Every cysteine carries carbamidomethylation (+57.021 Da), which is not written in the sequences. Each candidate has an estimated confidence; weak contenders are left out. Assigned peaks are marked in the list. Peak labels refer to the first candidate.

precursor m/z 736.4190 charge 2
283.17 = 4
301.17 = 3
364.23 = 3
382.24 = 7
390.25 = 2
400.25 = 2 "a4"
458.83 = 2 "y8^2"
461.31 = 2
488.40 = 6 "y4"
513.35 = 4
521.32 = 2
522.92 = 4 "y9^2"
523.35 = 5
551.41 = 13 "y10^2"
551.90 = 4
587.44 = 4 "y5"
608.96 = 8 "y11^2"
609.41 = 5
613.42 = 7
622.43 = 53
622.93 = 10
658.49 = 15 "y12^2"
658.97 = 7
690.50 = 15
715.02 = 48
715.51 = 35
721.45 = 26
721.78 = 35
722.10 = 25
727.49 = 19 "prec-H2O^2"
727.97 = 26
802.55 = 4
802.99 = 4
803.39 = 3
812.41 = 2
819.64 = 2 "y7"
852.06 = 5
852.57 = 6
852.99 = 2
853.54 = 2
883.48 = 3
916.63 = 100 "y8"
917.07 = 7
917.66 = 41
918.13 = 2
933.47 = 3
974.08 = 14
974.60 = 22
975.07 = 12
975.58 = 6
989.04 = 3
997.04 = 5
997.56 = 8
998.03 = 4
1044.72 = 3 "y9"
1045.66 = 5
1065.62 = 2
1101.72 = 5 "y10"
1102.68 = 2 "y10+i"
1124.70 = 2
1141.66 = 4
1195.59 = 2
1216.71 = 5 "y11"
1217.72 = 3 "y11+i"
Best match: [Carbamyl]-IVDGKPTMVTLVR 0.90
Modifications: carbamylation on the N-terminus; Molecular formula: C64H114N18O19S; Calculated monoisotopic mass: 1470.8228 Da; Precursor error: +0.4 ppm; Share of listed intensity explained: 28%; Species: Acidithiobacillus caldus; Measured neutral mass: 1470.823 Da; Order taken from the database: T7-M8, T10-R13

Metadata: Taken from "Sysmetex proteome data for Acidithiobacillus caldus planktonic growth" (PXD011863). The sample material stems from Acidithiobacillus caldus. Sample details: material: planktonic cells. The protein sample was treated with trypsin for digestion. MS/MS acquired on LTQ Orbitrap Elite. Expect fragment mass errors of up to 0.5 m/z.